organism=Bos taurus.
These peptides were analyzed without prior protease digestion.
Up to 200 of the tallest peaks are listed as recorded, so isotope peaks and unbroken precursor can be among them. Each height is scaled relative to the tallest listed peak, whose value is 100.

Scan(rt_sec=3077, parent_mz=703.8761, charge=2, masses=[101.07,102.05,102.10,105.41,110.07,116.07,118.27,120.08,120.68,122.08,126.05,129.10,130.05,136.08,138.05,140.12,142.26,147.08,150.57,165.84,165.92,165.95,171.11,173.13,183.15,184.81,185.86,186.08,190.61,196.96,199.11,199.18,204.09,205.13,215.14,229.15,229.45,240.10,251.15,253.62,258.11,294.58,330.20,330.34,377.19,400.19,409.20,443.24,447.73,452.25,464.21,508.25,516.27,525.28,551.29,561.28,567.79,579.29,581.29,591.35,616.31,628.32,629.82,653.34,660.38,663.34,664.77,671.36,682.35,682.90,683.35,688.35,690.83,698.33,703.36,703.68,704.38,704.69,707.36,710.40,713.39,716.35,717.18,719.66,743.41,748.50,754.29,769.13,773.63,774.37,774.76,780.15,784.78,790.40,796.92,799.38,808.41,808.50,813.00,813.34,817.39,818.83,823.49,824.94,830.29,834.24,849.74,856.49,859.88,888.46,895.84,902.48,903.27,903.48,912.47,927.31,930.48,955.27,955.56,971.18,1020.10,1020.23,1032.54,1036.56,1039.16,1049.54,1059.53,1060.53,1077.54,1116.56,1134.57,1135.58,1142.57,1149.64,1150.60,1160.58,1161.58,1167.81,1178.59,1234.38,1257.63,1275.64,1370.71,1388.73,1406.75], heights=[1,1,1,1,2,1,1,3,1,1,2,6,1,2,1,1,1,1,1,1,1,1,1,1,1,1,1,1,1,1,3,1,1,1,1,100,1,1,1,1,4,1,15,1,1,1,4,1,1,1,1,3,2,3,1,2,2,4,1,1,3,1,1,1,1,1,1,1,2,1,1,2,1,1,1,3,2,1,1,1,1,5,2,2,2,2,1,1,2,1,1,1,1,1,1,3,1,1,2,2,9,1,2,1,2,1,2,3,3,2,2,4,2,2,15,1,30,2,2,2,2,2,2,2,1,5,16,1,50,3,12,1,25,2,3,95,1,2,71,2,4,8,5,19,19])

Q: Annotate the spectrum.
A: y2 = 229.15; y3 = 330.20; y9 = 1036.56; y10 = 1149.64; b2 = 258.11; b4 = 508.25; b5 = 579.29; b6 = 716.35; b7 = 817.39; b7(2+) = 409.20; b8 = 930.48; b9 = 1077.54; b10 = 1178.59; b11 = 1275.64; b2-H2O = 240.10; b5-H2O = 561.28; b6-H2O = 698.33; b7-H2O = 799.38; b7-H2O(2+) = 400.19; b8-H2O = 912.47; b9-H2O = 1059.53; b10-H2O = 1160.58; b11-H2O = 1257.63; a1 = 102.05; a5 = 551.29; a6 = 688.35; a8 = 902.48; a9 = 1049.54; a10 = 1150.60; prec = 1406.75; internal-TP-CO = 171.11; internal-TP = 199.11; internal-TL = 215.14; internal-IH = 251.15; Imm-Q = 101.07; Imm-H = 110.07; Imm-F = 120.08; a8 13C = 903.48; b9-H2O 13C = 1060.53; b10-H2O 13C = 1161.58

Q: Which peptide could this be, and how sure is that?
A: EQIHAHTLFTPL (secure)

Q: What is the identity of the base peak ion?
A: m/z 229.15 is due to y2, that is, the last 2 residues (PL), charge 1+.

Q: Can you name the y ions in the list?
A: y2, y3, y9 and y10.